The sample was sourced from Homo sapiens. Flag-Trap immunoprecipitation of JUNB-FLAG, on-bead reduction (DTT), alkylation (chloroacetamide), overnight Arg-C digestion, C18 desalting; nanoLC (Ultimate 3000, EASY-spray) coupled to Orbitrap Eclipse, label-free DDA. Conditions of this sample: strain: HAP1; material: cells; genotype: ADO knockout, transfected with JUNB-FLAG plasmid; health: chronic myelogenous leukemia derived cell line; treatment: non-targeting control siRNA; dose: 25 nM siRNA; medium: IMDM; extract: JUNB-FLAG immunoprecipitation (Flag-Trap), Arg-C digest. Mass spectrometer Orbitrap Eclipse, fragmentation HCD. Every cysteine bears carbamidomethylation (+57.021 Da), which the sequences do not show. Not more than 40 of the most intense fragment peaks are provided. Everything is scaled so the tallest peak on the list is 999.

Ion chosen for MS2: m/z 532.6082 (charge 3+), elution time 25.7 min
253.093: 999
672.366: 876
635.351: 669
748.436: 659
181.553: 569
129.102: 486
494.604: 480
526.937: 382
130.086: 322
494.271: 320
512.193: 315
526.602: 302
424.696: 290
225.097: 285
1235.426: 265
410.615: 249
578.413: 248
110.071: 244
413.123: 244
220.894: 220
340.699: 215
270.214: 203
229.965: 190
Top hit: DHCVAHKLFNNLK (0.90)
Mass error: -0.7 ppm; Explained intensity: 67%; Bonds covered: 5 of 12; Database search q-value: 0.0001; Neutral mass: 1594.803 Da; Residues the ladder does not order: D1-H2, A5-K7, F9-K13
Fragment ions: b2 = 253.093, y11^2 = 672.366, y5 = 635.351, y6 = 748.436, y1-H2O = 129.102, precursor-NH3^3 = 526.937, y1-NH3 = 130.086, b4 = 512.193, precursor-H2O^3 = 526.602, b7^2 = 424.696, a2 = 225.097, imm(H) = 110.071, b3 = 413.123